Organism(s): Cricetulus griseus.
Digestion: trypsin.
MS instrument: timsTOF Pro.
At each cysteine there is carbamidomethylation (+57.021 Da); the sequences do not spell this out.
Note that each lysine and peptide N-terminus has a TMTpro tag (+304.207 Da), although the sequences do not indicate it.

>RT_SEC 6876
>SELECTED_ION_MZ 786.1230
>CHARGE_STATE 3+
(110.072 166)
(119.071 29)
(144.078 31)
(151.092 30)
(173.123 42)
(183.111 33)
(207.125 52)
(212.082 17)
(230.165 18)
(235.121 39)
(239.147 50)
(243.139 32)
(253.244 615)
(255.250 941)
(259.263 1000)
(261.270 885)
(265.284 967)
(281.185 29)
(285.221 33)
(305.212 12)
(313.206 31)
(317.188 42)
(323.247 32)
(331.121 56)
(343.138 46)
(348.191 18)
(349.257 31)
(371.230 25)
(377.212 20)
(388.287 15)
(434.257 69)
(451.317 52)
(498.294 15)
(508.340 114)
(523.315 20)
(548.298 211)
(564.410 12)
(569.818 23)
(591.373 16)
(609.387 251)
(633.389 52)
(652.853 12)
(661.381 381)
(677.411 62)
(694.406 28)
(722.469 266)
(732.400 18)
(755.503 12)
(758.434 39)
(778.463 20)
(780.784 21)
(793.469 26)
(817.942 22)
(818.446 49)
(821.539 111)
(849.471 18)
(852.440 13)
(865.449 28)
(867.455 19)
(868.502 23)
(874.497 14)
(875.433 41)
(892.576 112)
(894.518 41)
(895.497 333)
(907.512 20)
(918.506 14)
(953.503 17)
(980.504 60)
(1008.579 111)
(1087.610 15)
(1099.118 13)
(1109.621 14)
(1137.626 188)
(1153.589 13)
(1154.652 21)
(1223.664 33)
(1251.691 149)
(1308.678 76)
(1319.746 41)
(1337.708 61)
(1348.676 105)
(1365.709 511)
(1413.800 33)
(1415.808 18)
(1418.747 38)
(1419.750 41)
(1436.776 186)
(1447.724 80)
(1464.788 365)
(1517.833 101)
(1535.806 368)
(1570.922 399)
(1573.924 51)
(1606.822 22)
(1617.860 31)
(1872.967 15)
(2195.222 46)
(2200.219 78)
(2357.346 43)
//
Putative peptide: QDLPHIENGGVAVLTGK
Confidence: high, 99%
Next best: none found
Modifications: only the fixed ones; Formula: C92[13C]14H176N24[15N]4O31; Precursor mass error: +2.7 ppm; Matched intensity: 38%; Bonds covered: 14 of 16; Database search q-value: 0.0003; Neutral mass: 2355.347 Da
Peak assignments: 110.072 = immonium H; 305.212 = intact tag; 371.230 = int VLTG; 451.317 = y1; 508.340 = y2; 548.298 = b2; 591.373 = y3-H2O; 609.387 = y3; 633.389 = a3; 661.381 = b3; 722.469 = y4; 758.434 = b4; 817.942 = b13²⁺; 821.539 = y5; 874.497 = b14²⁺; 892.576 = y6; 895.497 = b5; 953.503 = b16²⁺; 1008.579 = b6; 1109.621 = a7; 1137.626 = b7; 1308.678 = b9; 1337.708 = a10; 1348.676 = b10-NH3; 1365.709 = b10; 1436.776 = a11; 1447.724 = b11-NH3; 1464.788 = b11; 1535.806 = b12; 1617.860 = b13-NH3